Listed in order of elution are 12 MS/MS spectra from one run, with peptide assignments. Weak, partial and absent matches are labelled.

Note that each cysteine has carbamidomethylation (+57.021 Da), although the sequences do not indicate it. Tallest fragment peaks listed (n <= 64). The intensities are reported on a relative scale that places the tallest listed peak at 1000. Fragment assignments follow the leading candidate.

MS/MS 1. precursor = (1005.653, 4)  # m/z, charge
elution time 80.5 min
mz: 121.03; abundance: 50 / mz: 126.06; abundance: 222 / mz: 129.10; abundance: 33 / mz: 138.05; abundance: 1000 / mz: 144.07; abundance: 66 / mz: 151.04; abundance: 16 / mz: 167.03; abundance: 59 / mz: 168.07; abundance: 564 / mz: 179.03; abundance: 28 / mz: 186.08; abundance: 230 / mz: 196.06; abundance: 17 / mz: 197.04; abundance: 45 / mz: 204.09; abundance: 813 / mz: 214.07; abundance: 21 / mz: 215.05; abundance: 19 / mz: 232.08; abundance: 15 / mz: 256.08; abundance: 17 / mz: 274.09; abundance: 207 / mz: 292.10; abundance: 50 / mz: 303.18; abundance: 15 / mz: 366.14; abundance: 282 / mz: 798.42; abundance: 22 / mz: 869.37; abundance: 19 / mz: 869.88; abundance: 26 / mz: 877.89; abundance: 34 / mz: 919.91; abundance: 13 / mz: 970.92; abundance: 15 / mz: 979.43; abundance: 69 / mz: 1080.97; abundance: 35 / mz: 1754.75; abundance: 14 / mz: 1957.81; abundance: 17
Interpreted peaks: nothing assigned
Leading candidate: no reliable match
Neutral mass: 4018.583 Da

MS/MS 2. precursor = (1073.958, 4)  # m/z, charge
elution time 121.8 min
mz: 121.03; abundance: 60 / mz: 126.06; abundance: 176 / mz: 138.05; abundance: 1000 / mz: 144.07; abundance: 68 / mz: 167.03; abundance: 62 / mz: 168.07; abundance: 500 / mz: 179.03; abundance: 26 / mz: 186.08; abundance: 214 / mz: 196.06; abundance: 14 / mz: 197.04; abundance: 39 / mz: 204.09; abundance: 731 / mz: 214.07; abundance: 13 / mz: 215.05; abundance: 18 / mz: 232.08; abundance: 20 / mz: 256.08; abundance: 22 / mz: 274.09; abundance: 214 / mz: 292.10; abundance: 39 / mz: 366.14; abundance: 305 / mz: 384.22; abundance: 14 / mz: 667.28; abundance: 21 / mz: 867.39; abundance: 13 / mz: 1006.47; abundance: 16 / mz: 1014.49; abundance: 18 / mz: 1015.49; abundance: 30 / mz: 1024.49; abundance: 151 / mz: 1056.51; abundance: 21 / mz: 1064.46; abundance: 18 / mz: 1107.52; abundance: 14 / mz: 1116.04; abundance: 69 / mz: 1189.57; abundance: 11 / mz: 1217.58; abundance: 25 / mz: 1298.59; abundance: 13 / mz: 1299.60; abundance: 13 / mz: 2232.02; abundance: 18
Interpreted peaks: nothing assigned
Leading candidate: no confident match
Neutral mass: 4291.803 Da

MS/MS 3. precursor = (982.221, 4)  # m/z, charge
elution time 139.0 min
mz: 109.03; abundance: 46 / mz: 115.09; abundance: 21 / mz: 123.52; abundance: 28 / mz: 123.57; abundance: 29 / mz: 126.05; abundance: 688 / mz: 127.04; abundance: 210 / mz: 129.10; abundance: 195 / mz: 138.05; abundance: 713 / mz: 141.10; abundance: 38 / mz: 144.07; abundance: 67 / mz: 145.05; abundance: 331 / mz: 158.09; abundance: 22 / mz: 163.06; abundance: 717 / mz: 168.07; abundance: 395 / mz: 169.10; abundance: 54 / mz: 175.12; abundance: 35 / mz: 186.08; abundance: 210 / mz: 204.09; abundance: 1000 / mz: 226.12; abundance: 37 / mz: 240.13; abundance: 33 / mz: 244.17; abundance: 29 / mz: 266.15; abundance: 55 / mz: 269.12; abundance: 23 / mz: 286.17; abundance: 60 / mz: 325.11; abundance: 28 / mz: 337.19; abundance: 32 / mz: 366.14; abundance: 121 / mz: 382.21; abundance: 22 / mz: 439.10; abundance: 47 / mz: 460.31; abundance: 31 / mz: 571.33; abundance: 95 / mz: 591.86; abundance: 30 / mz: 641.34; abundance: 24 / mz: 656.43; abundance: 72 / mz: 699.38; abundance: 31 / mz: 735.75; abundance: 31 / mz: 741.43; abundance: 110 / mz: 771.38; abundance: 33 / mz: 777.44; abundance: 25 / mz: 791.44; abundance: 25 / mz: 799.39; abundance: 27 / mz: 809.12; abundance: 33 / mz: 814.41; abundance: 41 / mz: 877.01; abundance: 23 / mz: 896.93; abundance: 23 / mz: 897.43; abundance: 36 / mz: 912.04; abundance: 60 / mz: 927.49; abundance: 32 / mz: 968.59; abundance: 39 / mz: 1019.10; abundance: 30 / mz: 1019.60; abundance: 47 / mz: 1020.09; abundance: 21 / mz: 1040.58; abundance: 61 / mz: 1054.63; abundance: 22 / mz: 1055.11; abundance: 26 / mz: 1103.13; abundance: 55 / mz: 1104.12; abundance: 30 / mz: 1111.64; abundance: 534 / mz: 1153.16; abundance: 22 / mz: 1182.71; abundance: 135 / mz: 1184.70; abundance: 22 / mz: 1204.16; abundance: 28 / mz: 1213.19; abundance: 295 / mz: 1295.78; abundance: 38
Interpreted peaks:
y4	460.31
y6 +PV	656.43
y11	1182.71
y11++	591.86
y12 +L	1295.78
y17++	912.04
y18++ +L	968.59
y19++ +T	1019.10
y20++ +A	1054.63
b8	799.39
b9 +K	927.49
b10 +L	1040.58
y1-H2O	129.10
b3-H2O	269.12
b4-H2O	382.21
a2	158.09
oxonium HexNAc fragment	138.05
oxonium HexNAc fragment	144.07
oxonium HexNAc-2H2O	168.07
oxonium HexNAc-H2O	186.08
oxonium HexNAc	204.09
oxonium HexHexNAc	366.14
Y0+++	741.43
Y1+++	809.12
Y0++	1111.64
Y1++	1213.19
internal-PA-CO	141.10
internal-PA	169.10
y19++ iso1	1019.60
Leading candidate: N[Glycan:HexNAc2Hex8]ATLAEQAKLPATEKPVLLSK selected as M+1 [highly likely, 90%]
Elemental formula: C163H278N28O81; Cleavages seen: 9 of 20; Protein match: Hypoxia up-regulated protein 1 (HYOU1, Q9Y4L1); Neutral mass: 3924.855 Da (M+1 peak)

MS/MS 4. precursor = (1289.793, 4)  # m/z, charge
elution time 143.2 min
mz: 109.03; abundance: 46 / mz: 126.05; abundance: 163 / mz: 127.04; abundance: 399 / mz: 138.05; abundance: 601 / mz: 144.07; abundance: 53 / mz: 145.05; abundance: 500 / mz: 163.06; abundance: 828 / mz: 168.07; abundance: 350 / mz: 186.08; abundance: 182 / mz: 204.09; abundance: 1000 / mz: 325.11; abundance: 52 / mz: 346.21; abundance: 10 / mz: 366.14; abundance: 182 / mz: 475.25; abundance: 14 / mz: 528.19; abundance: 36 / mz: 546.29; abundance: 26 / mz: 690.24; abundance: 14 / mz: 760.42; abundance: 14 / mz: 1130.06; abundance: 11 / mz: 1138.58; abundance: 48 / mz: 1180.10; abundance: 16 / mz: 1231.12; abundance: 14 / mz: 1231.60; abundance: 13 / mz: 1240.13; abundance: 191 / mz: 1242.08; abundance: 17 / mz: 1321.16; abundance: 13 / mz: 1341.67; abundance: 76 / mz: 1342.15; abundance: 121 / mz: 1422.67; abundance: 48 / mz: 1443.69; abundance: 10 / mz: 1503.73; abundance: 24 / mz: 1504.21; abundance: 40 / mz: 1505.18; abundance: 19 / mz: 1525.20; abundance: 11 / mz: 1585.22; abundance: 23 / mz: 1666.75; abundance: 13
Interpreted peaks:
y3 +QAK	346.21
y4 +E	475.25
y5 +A	546.29
y7 +TL	760.42
oxonium HexNAc fragment	138.05
oxonium HexNAc fragment	144.07
oxonium HexNAc-2H2O	168.07
oxonium HexNAc-H2O	186.08
oxonium HexNAc	204.09
oxonium HexHexNAc	366.14
oxonium Hex2HexNAc	528.19
Y1++	1138.58
Y2++	1240.13
Y3++	1321.16
Leading candidate: VINETWAWKNATLAEQAK with an N-glycan of about 3082 Da, composition not settled, taking the precursor as the M+1 isotope peak [highly likely, 90%]
Neutral mass: 5155.143 Da

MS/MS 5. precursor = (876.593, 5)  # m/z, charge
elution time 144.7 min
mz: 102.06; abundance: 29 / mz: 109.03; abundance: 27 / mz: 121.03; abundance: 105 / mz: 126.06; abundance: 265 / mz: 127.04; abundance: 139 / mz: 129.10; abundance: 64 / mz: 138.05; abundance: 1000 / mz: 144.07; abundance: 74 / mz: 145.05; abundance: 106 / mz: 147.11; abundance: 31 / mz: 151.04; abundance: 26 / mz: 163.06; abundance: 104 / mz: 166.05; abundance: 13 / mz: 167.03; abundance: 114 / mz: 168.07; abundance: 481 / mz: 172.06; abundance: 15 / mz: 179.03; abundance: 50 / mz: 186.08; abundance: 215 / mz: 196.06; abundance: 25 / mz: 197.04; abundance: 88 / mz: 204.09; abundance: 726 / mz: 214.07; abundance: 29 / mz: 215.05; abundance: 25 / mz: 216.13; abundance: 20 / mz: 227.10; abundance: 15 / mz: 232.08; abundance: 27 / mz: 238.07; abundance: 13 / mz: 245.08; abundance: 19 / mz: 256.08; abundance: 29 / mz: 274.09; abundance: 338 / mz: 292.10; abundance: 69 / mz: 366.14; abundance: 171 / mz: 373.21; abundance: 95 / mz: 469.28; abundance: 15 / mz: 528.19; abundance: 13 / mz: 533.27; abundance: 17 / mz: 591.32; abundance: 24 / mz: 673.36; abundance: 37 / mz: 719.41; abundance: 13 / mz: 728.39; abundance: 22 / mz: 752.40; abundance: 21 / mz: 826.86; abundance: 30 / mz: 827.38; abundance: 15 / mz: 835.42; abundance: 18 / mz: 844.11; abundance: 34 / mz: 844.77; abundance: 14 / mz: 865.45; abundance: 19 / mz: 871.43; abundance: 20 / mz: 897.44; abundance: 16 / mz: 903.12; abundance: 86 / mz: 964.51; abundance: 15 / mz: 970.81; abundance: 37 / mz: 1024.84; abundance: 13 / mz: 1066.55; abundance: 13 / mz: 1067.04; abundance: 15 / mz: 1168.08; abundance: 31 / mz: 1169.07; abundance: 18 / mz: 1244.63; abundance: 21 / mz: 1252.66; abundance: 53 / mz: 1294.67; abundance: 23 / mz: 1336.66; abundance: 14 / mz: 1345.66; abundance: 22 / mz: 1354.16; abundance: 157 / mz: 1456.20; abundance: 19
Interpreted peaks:
y1 +K	147.11
y3 +PE	373.21
y6 +NLQ	728.39
y7 +H	865.45
b2 +SK	216.13
b5 +IFD	591.32
b6 +K	719.41
b19++	1066.55
y1-H2O	129.10
oxonium HexNAc fragment	138.05
oxonium HexNAc fragment	144.07
oxonium HexNAc-2H2O	168.07
oxonium HexNAc-H2O	186.08
oxonium HexNAc	204.09
oxonium NeuAc-H2O	274.09
oxonium NeuAc	292.10
oxonium HexHexNAc	366.14
oxonium Hex2HexNAc	528.19
Y0+++	835.42
Y1+++	903.12
Y2+++	970.81
Y3+++	1024.84
Y0++	1252.66
Y1++	1354.16
internal-PE	227.10
imm. E	102.06
Leading candidate: SKIFDKN[Glycan:HexNAc3Hex6NeuAc1]STFGSVEVHNLQPEK selected as M+2 [highly likely, 90%]
Elemental formula: C182H290N34O89; Cleavages seen: 7 of 21; Protein match: ADP-ribosyl cyclase/cyclic ADP-ribose hydrolase 1 (CD38, P28907); Neutral mass: 4377.929 Da (M+2 peak)

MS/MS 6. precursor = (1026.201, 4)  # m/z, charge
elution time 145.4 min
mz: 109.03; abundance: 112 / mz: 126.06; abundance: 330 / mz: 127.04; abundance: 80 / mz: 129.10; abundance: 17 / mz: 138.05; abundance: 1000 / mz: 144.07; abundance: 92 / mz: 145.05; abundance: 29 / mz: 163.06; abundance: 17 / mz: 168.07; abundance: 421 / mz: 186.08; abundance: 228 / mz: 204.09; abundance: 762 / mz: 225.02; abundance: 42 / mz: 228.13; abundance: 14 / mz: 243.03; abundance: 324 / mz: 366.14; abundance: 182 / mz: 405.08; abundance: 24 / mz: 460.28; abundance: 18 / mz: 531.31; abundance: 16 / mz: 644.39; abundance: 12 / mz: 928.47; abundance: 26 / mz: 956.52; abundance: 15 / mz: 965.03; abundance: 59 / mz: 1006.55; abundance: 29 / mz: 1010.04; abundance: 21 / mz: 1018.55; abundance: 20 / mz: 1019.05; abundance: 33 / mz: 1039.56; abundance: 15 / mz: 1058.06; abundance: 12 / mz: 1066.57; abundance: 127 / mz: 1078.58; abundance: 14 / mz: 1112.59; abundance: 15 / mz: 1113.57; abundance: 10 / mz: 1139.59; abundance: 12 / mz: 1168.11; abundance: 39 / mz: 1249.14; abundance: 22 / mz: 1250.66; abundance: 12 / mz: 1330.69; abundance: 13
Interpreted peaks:
y4	460.28
y5 +A	531.31
y6 +L	644.39
b2 +NL	228.13
y1-H2O	129.10
oxonium HexNAc fragment	138.05
oxonium HexNAc fragment	144.07
oxonium HexNAc-2H2O	168.07
oxonium HexNAc-H2O	186.08
oxonium HexNAc	204.09
oxonium HexHexNAc	366.14
Y0++	965.03
Y1++	1066.57
Y1+Fuc++	1139.59
Y2++	1168.11
Y3++	1249.14
Leading candidate: NLEKN[Glycan:HexNAc2Hex10Fuc1]STKQEILAALEK [highly likely, 90%]
Elemental formula: C165H281N25O93; Cleavages seen: 4 of 16; Protein match: Prosaposin (PSAP, P07602); Neutral mass: 4100.775 Da

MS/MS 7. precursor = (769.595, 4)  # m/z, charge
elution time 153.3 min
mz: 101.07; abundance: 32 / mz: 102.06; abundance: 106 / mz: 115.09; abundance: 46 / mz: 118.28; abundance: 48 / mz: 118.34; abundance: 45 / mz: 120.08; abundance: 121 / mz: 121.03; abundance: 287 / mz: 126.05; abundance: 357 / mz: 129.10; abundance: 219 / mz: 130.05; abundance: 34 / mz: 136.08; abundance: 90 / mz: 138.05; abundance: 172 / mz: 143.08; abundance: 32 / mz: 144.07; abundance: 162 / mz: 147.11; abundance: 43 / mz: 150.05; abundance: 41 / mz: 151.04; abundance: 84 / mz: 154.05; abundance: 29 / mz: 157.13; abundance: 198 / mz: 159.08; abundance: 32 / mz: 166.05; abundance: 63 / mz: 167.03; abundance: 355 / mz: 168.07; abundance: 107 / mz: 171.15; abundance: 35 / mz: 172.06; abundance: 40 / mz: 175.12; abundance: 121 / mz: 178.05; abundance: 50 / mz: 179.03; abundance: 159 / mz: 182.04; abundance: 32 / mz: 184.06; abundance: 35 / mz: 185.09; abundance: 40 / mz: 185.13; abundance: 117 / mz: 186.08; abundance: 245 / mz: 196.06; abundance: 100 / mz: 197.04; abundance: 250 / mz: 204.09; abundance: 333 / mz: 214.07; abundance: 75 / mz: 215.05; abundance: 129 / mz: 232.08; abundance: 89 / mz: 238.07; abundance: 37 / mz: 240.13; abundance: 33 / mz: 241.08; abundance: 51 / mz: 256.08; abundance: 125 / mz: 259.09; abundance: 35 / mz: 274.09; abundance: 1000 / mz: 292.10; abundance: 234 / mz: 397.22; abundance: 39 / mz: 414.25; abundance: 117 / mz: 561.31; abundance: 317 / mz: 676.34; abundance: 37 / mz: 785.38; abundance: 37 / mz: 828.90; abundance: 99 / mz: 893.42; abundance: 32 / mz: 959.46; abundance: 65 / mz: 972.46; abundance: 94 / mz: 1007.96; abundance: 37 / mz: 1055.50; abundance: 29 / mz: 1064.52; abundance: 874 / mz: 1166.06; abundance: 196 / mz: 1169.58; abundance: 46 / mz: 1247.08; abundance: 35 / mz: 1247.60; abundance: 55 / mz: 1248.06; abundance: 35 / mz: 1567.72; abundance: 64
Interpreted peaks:
y1 +R	175.12
y4 +PAA	414.25
y5 +F	561.31
y6 +D	676.34
y9 +PGE	959.46
y14++	785.38
y15++ +S	828.90
y16++ +E	893.42
y18++ +GT	972.46
b2 +LA	185.13
b11	1169.58
b15	1567.72
y4-NH3	397.22
a2	157.13
oxonium HexNAc fragment	138.05
oxonium HexNAc fragment	144.07
oxonium HexNAc-2H2O	168.07
oxonium HexNAc-H2O	186.08
oxonium HexNAc	204.09
oxonium NeuAc-H2O	274.09
oxonium NeuAc	292.10
Y0++	1064.52
Y1++	1166.06
internal-AA-CO	115.09
internal-AA	143.08
internal-GT	159.08
internal-SP	185.09
internal-PAA	240.13
internal-EE-H2O	241.08
internal-EE	259.09
imm. E	102.06
imm. F	120.08
Leading candidate: LAGTESPVREEPGEDFPAAR plus O-linked sugar of composition HexNAc1Hex1NeuAc2 (+947.323 Da), site not determined [highly likely, 90%]
Neutral mass: 3074.351 Da

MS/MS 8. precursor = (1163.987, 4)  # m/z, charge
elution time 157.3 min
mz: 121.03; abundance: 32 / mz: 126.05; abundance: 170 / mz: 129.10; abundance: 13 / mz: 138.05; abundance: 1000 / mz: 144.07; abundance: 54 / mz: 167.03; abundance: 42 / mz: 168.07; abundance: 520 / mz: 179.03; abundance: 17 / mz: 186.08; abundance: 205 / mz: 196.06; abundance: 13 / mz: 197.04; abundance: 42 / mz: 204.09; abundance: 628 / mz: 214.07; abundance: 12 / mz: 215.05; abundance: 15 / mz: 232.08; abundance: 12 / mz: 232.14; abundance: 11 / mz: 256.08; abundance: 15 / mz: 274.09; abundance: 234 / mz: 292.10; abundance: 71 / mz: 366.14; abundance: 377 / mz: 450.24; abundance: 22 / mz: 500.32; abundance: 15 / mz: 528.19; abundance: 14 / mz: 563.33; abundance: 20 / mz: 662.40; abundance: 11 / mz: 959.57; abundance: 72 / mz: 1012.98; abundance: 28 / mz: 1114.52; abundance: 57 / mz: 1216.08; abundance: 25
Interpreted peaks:
y2 +GR	232.14
y4 +AF	450.24
y5 +I	563.33
y6 +V	662.40
y9 +PSL	959.57
oxonium HexNAc fragment	138.05
oxonium HexNAc fragment	144.07
oxonium HexNAc-2H2O	168.07
oxonium HexNAc-H2O	186.08
oxonium HexNAc	204.09
oxonium NeuAc-H2O	274.09
oxonium NeuAc	292.10
oxonium HexHexNAc	366.14
oxonium Hex2HexNAc	528.19
Y0++	1012.98
Y1++	1114.52
Y2++	1216.08
Leading candidate: SSCGKENTSDPSLVIAFGR with an N-glycan of about 2628 Da, composition not settled [highly likely, 90%]
Neutral mass: 4651.919 Da

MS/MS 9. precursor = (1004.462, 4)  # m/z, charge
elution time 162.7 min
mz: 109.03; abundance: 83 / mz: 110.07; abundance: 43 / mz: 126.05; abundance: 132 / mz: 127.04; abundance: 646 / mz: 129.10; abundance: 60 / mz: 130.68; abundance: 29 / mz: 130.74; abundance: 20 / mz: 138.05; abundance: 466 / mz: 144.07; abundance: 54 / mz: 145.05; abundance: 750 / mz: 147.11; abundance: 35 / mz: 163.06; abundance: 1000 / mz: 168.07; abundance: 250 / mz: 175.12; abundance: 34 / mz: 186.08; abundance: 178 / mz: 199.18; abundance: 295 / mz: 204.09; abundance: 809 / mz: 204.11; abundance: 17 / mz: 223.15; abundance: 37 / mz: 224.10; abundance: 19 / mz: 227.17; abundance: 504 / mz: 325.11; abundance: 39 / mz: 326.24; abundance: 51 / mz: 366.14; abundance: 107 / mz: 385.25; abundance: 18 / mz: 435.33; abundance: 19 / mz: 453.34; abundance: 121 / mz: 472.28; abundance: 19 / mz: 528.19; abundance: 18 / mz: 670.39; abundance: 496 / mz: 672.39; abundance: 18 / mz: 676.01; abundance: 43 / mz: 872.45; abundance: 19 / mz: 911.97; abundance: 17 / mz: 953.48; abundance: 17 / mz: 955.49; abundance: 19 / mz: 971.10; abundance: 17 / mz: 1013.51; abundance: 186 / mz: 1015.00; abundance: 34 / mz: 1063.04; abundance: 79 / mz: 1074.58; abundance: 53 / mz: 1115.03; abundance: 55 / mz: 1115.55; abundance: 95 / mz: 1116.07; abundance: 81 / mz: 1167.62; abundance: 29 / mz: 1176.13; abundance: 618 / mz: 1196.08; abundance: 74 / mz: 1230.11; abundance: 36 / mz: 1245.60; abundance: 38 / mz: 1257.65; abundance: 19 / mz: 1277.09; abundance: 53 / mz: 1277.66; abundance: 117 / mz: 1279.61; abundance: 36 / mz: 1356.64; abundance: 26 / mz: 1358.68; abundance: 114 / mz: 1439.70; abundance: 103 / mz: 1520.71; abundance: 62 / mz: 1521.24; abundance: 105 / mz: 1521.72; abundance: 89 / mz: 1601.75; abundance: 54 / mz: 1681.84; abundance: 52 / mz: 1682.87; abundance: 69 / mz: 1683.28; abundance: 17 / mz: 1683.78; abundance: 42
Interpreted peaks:
y1 +R	175.12
y3 +PL	385.25
y4 +S	472.28
y6 +PT	670.39
y8 +SD	872.45
y16++	911.97
b2 +II	227.17
b3 +V	326.24
a2	199.18
oxonium HexNAc fragment	138.05
oxonium HexNAc fragment	144.07
oxonium HexNAc-2H2O	168.07
oxonium HexNAc-H2O	186.08
oxonium HexNAc	204.09
oxonium HexHexNAc	366.14
oxonium Hex2HexNAc	528.19
Y1++	1176.13
Y2++	1277.66
Y3++	1358.68
Leading candidate: IIVPLNNREN[Glycan:HexNAc2Hex9]ISDPTSPLR selected as M+2 [highly likely, 90%]
Elemental formula: C163H274N30O85; Cleavages seen: 7 of 18; Protein match: Immunoglobulin J chain (JCHAIN, P01591); Neutral mass: 4013.819 Da (M+2 peak)

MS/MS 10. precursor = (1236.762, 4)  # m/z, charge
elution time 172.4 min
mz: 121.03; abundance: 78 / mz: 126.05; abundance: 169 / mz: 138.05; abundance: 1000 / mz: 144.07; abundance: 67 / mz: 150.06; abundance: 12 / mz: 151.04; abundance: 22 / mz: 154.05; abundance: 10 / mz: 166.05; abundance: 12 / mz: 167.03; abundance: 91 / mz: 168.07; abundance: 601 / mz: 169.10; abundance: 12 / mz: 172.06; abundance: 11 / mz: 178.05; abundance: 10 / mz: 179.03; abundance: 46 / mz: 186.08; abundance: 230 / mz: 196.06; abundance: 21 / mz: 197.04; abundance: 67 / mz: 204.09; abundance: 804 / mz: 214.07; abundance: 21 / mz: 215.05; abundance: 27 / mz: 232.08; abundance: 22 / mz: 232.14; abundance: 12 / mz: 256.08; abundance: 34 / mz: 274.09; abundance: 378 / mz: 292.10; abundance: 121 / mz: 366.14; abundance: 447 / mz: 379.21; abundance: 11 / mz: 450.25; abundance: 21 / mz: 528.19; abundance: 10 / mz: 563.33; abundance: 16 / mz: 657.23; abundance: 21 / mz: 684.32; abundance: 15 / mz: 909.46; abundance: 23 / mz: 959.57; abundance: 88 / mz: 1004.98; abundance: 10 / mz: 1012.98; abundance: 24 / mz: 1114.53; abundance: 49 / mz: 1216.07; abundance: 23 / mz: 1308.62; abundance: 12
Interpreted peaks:
y2 +GR	232.14
y3 +F	379.21
y4 +A	450.25
y5 +I	563.33
y9	959.57
oxonium HexNAc fragment	138.05
oxonium HexNAc fragment	144.07
oxonium HexNAc-2H2O	168.07
oxonium HexNAc-H2O	186.08
oxonium HexNAc	204.09
oxonium NeuAc-H2O	274.09
oxonium NeuAc	292.10
oxonium HexHexNAc	366.14
oxonium Hex2HexNAc	528.19
oxonium HexHexNAcNeuAc	657.23
Y0++	1012.98
Y1++	1114.53
Y2++	1216.07
Leading candidate: SSCGKENTSDPSLVIAFGR with an N-glycan of about 2919 Da, composition not settled [highly likely, 90%]
Neutral mass: 4943.019 Da

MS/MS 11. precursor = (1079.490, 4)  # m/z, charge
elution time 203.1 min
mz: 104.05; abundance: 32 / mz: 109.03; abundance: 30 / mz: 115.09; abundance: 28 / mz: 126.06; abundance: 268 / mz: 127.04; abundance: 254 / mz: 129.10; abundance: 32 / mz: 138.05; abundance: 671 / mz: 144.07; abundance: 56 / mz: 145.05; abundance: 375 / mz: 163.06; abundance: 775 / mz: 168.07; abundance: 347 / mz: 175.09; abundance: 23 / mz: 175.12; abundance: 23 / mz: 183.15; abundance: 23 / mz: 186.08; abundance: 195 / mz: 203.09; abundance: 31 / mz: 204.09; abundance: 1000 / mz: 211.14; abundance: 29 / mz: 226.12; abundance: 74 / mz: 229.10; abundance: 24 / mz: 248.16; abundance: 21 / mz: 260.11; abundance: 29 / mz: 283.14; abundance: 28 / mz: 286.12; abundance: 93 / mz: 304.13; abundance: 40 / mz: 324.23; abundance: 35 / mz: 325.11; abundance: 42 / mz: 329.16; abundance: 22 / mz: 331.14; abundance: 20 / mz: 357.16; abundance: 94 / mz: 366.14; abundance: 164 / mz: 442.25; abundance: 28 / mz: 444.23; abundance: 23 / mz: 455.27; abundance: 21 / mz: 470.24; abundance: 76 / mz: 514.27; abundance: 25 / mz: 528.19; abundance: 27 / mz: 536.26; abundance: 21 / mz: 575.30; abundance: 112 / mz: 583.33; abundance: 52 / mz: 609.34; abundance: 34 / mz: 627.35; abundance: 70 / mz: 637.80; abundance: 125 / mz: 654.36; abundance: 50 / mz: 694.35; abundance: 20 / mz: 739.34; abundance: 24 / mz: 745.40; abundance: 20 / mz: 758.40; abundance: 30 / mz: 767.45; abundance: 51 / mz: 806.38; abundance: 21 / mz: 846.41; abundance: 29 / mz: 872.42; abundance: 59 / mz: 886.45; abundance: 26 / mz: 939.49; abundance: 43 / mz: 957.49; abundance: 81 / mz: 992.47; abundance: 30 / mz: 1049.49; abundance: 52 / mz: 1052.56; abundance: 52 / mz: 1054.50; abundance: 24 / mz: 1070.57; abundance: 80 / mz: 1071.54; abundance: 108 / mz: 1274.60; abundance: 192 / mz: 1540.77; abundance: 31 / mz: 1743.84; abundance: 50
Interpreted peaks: nothing assigned
Leading candidate: unidentified
Neutral mass: 4313.931 Da

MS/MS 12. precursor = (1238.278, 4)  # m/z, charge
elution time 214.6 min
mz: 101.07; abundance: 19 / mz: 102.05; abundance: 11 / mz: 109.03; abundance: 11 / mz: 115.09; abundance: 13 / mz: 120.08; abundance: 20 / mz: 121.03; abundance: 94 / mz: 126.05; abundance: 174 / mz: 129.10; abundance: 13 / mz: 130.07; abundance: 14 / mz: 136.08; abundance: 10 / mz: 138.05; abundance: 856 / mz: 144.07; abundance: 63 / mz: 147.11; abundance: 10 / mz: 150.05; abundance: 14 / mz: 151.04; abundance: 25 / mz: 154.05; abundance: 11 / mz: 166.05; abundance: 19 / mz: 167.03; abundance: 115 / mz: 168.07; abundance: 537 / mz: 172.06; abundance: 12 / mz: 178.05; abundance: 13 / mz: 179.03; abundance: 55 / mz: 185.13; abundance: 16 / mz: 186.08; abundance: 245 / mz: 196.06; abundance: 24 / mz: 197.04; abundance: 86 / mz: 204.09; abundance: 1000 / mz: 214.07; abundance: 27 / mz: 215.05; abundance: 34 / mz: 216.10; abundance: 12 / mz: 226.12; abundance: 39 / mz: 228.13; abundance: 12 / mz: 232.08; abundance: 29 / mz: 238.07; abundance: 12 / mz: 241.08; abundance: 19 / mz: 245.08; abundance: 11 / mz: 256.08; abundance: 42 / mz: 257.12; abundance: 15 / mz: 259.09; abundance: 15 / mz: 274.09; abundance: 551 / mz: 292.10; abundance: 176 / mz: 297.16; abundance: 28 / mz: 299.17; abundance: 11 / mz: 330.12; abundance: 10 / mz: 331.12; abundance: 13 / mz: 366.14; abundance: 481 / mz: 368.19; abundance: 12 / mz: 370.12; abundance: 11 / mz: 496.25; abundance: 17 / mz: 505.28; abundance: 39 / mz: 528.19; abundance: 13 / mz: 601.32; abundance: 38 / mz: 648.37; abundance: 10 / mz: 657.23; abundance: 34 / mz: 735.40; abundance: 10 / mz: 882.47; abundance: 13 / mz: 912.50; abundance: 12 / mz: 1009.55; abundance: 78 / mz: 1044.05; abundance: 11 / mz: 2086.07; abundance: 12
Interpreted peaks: nothing assigned
Leading candidate: unknown
Neutral mass: 4949.083 Da

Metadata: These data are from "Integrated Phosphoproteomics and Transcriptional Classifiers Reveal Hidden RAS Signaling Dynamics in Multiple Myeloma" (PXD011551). Organism of origin: Homo sapiens. Sample conditions: health: multiple myeloma; strain: AMO-1; extract: phosphopeptide enrichment (Fe3+-IMAC). The proteins had been digested by trypsin. The instrument in this experiment was Q Exactive Plus; ions were fragmented by HCD.